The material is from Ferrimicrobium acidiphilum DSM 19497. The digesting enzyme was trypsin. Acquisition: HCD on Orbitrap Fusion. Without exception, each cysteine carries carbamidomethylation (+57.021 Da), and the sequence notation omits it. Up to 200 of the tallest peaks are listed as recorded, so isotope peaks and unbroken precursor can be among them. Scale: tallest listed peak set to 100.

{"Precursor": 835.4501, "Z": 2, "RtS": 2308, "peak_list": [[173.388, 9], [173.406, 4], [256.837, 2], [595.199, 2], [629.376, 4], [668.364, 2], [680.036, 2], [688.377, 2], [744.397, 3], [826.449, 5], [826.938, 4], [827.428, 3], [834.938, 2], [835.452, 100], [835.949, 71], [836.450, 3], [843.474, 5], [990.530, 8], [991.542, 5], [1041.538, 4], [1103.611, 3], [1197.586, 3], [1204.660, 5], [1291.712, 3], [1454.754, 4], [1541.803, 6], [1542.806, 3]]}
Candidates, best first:
1. KSYSTLFVDNILNR - 0.99
Formula: C75H120N20O23 | Precursor error: +1.3 ppm | Explained intensity: 89% | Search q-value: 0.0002 | From protein: Foldase protein PrsA (prsA, A0A0D8FUV8) | Protein's organism: Ferrimicrobium acidiphilum | Neutral mass: 1668.886 Da | Order not fixed by the main ion series: N10-R14
Annotation:
629.376 → y5+
744.397 → y6+ +D
843.474 → y7+ +V
990.530 → y8+ +F
1103.611 → y9+ +L
1204.660 → y10+ +T
1291.712 → y11+ +S
1454.754 → y12+ +Y
1541.803 → y13+ +S
827.428 → b7+
1041.538 → b9+ +VD
826.449 → p-H2O++
826.938 → p-NH3++
835.452 → p++
835.949 → p++ iso1
836.450 → p++ iso2
991.542 → y8+ iso1
1542.806 → y13+ iso1